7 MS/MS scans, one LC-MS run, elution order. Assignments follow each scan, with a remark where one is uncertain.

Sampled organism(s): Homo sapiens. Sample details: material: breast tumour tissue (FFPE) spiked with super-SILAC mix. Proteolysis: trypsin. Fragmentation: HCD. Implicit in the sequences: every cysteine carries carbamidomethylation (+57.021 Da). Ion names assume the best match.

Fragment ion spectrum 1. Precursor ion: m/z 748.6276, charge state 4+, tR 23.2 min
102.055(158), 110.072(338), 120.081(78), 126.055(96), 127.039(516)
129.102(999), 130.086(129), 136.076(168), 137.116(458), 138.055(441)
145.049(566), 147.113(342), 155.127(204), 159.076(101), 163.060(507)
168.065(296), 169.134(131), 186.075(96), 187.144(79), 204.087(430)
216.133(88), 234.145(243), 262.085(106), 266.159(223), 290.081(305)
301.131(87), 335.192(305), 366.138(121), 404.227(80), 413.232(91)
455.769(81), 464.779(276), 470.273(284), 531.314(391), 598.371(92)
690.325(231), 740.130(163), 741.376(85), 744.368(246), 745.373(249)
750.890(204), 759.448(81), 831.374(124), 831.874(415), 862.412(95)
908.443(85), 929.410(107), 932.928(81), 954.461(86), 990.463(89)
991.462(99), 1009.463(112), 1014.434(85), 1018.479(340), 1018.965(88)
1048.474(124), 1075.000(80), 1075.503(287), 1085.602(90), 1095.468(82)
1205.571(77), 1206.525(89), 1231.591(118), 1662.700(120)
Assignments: 129.10 [y1-18]; 531.31 [y5]; 147.11 [y1]; 1018.48 [y18^2+]; 335.19 [y3]; 470.27 [b4]; 744.37 [p-17^4+]; 234.15 [y2]; 266.16 [y5^2+]; 102.06 [immonium E]; 130.09 [y1-17]; 1048.47 [y10]; 1009.46 [y18-18^2+]; 991.46 [y9]; 862.41 [y8]; 598.37 [b5]; 413.23 [b8-18^2+]; 1085.60 [b10]; 216.13 [y2-18]; 908.44 [b16^2+]; 1075.00 [y19^2+]
Call: RIAEKGSTIETEQKEDKGEDSEPVTSK [firm, 99%]
Precursor mass error: +4.4 ppm | Order not fixed by the main ion series: R1-E4, G6-T8, T11-D16, D20-E22, P23-V24

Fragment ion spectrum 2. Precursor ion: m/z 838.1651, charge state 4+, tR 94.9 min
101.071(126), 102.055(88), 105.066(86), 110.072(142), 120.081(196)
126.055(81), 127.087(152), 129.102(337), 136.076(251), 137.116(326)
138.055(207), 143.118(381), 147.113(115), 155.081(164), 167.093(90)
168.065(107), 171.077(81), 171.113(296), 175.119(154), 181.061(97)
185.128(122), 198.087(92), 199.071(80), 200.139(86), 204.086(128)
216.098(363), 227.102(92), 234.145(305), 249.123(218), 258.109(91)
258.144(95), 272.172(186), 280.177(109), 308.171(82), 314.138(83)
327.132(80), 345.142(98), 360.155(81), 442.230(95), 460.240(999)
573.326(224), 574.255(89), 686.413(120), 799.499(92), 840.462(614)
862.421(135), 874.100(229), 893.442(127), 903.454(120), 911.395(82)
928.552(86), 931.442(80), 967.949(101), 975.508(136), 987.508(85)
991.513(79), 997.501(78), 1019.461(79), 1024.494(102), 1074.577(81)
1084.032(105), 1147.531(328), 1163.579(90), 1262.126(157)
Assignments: 460.24 [y4]; 143.12 [a2]; 216.10 [int(GTG)]; 129.10 [y1-18]; 1147.53 [b24^2+]; 234.15 [y2]; 171.11 [b2]; 874.10 [y25^3+]; 573.33 [y5]; 1262.13 [y24^2+]; 110.07 [immonium H]; 101.07 [immonium Q]; 686.41 [y6]; 147.11 [y1]; 1084.03 [y20^2+]; 345.14 [int(SQE)]; 258.14 [b3]; 442.23 [y4-18]; 198.09 [int(GTG-18)]; 799.50 [y7]; 258.11 [int(AGE)]; 102.06 [immonium E]; 928.55 [y8]; 314.14 [int(PES)]; 327.13 [int(SQE-18)]
Call: GLSQEGTGPPTSAGEGHSRTEDAAQELLLPESK [good, 90%]
Precursor mass error: +7.3 ppm | Order not fixed by the main ion series: G1-L2, Q4-G8, P10-A13, G14-A24, P30-E31

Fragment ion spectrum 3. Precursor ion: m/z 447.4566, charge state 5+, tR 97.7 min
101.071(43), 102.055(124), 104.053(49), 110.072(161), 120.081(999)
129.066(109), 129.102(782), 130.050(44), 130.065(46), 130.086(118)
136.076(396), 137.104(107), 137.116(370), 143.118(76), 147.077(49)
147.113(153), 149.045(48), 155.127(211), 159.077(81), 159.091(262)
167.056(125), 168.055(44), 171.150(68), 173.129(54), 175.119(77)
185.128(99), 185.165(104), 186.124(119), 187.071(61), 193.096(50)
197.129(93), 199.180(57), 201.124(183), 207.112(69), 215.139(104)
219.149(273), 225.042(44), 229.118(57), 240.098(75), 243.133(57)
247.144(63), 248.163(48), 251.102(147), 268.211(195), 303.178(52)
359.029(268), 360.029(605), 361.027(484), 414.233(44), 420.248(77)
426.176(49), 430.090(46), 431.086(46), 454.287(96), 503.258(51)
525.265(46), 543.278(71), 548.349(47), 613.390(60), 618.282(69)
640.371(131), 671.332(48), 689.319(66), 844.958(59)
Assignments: 120.08 [immonium F]; 129.10 [y1-18]; 219.15 [a2]; 147.11 [y1]; 102.06 [immonium E]; 130.09 [y1-17]; 420.25 [y4]; 247.14 [b2]; 844.96 [y15^2+]; 248.16 [y2]; 548.35 [y5]; 414.23 [int(IGKN[+0.9840])]; 101.07 [immonium Q]
Call: FVIGKN[+0.9840]GEKLQDLELKTATK [fair, 80%] / FVIGKNGEKLQ[+0.9840]DLELKTATK [speculative, 10%]

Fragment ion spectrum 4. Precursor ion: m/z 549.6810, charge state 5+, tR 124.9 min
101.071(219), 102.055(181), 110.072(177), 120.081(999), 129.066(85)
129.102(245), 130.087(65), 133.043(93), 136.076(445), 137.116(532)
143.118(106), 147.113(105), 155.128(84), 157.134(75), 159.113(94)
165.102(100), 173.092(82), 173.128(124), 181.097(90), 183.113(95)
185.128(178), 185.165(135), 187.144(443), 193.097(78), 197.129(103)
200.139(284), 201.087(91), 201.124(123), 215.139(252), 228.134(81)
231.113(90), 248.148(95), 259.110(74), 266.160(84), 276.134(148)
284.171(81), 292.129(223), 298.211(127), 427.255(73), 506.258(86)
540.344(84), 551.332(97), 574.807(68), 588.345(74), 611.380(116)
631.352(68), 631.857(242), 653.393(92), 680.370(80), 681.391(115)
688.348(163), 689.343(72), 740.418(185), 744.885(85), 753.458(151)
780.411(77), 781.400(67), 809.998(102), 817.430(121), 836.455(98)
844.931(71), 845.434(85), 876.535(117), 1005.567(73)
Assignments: 120.08 [immonium F]; 136.08 [immonium Y]; 187.14 [a2]; 215.14 [b2]; 129.10 [y1-18]; 101.07 [immonium Q]; 102.06 [immonium E]; 110.07 [immonium H]; 688.35 [y12^2+]; 817.43 [y7]; 147.11 [y1]; 197.13 [b2-18]; 551.33 [y5]; 133.04 [immonium C(cam)]; 506.26 [b4]; 845.43 [y15^2+ isotope]; 744.89 [y13^2+]; 266.16 [y2-18]; 284.17 [y2]; 680.37 [y6]; 780.41 [y14^2+]; 844.93 [y15^2+]; 130.09 [y1-17]
Call: TLYQFQFQEALCQAAKHEGPLHK [firm, 99%]
Precursor mass error: +5.3 ppm | Order not fixed by the main ion series: T1-L2, Y3-Q4, F5-Q8, C12-K16, G19-L21

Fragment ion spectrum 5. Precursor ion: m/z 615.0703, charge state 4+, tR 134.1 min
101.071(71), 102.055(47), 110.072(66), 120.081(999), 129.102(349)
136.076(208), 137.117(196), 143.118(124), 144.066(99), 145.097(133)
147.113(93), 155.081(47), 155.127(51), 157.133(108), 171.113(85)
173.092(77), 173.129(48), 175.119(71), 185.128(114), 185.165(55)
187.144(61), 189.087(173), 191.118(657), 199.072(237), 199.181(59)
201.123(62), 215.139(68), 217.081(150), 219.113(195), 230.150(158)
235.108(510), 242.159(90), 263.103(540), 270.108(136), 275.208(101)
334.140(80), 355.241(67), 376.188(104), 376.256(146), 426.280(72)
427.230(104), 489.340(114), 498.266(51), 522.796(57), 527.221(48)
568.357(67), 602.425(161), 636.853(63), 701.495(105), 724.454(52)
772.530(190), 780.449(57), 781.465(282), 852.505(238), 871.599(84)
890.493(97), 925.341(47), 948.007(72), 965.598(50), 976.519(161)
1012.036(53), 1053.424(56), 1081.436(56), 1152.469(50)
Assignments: 120.08 [immonium F]; 191.12 [a2]; 129.10 [y1-18]; 136.08 [immonium Y]; 219.11 [b2]; 772.53 [y7]; 976.52 [y18^2+]; 602.43 [y5]; 376.26 [y3]; 489.34 [y4]; 701.50 [y6]; 275.21 [y2]; 890.49 [y16^2+]; 147.11 [y1]; 871.60 [y8]; 334.14 [b3]; 948.01 [y17^2+]; 780.45 [y14^2+]; 1012.04 [y19^2+]; 102.06 [immonium E]
Call: AFDTAGN[+0.9840]GYCRSEGVVAVLLTKK [firm, 99%]
Precursor mass error: +6.2 ppm | Order not fixed by the main ion series: A1-F2, G8-Y9, C10-V15

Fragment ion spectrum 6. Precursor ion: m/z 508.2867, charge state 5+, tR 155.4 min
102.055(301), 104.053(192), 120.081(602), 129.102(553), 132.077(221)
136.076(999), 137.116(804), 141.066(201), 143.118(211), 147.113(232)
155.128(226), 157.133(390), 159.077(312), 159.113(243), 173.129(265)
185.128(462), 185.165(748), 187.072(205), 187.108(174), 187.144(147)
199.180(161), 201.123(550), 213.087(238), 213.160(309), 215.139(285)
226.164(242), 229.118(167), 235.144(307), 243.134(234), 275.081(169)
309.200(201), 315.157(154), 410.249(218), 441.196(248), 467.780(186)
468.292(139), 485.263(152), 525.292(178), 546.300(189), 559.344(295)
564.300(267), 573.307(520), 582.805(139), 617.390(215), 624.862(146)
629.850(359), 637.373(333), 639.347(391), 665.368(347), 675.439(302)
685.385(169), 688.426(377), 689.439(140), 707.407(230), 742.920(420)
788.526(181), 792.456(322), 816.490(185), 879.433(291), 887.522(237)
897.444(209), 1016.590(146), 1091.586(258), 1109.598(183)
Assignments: 185.17 [a2]; 129.10 [y1-18]; 573.31 [y9^2+]; 688.43 [y5]; 629.85 [y10^2+]; 665.37 [y11^2+]; 213.16 [b2]; 102.06 [immonium E]; 564.30 [y9-18^2+]; 1091.59 [b10-18]; 887.52 [y7]; 147.11 [y1]; 617.39 [y4]; 309.20 [y4^2+]; 546.30 [b10-18^2+]; 816.49 [y6]; 1109.60 [b10]
Call: VIENPREALSVALEEAQAWRKK [good, 90%]
Precursor mass error: +8.2 ppm | Order not fixed by the main ion series: V1-I2, E3-S10, W19-K21

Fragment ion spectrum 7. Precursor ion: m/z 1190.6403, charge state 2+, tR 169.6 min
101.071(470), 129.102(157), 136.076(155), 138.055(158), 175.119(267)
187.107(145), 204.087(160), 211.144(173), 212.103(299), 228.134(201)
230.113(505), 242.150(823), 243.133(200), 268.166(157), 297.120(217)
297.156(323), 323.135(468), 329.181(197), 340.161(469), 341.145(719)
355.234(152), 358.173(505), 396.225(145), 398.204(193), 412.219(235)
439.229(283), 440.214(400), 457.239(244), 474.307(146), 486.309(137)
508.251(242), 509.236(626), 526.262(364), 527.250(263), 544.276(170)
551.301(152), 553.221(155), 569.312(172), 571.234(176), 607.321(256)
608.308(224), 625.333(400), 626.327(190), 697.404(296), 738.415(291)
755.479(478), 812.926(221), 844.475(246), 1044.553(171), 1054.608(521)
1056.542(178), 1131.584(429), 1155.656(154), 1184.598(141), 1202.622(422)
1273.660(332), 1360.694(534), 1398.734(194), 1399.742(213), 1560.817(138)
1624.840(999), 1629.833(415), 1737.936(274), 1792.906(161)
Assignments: 1624.84 [y14]; 341.15 [b3-17]; 1054.61 [y8]; 358.17 [b3]; 230.11 [b2]; 101.07 [a1]; 340.16 [b3-18]; 440.21 [b4-17]; 625.33 [b6-18]; 526.26 [b5-18]; 212.10 [b2-18]; 697.40 [y5]; 738.42 [b7-18]; 439.23 [b4-18]; 1737.94 [y15]; 527.25 [b5-17]; 844.48 [y6]; 457.24 [b4]; 812.93 [y14^2+]; 1399.74 [y12 isotope]; 228.13 [int(QV)]; 329.18 [int(TQV)]; 1398.73 [y12]; 571.23 [int(PEGGET)]; 211.14 [int(LP)]; 569.31 [y4]; 544.28 [b5]; 129.10 [y1-18]; 1155.66 [y9]; 551.30 [y4-18]; 187.11 [int(VS)]; 486.31 [int(PLFK)]
Call: QTQVSVLPEGGETPLFKQFFK [firm, 99%]
Precursor mass error: +7.8 ppm | Order not fixed by the main ion series: Q1-T2, P8-E9, G10-E12, P14-L15, Q18-K21